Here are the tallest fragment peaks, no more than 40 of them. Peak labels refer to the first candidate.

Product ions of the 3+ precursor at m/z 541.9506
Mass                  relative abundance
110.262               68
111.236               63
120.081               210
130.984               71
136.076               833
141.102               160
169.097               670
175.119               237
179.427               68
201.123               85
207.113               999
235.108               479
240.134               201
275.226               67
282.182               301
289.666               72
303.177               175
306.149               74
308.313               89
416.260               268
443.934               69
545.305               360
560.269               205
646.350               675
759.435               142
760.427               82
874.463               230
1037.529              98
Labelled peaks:
- 175.119: y1 +R
- 303.177: y2 +Q
- 416.260: y3 +L
- 545.305: y4 +E
- 646.350: y5 +T
- 759.435: y6 +L
- 874.463: y7 +D
- 1037.529: y8 +Y
- 235.108: b2 +SF
- 306.149: b3 +A
- 207.113: a2
- 141.102: internal AP-28
- 169.097: internal AP
- 240.134: internal APA
- 282.182: internal PAL
- 560.269: internal PALYD
- 120.081: imm(F)
- 136.076: imm(Y)
Best candidate: SFAPALYDLTELQR
Conf.: confident
Calculated monoisotopic mass: 1622.8304 Da
Mass error: -0.3 ppm
Share of listed intensity explained: 90%
Cleavages seen: 10 of 13
Source protein: DNA topoisomerase 3 (topB, P96583)
Location: 268-281
Neutral mass: 1622.830 Da
Order not shown by the fragments: S1-F2, P4-L6

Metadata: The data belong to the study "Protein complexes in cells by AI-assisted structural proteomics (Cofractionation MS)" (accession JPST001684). The specimen is from Bacillus subtilis subsp. subtilis str. 168. Conditions of this sample: strain: 168. Proteins were cut into peptides with trypsin. The spectra were recorded on Q Exactive.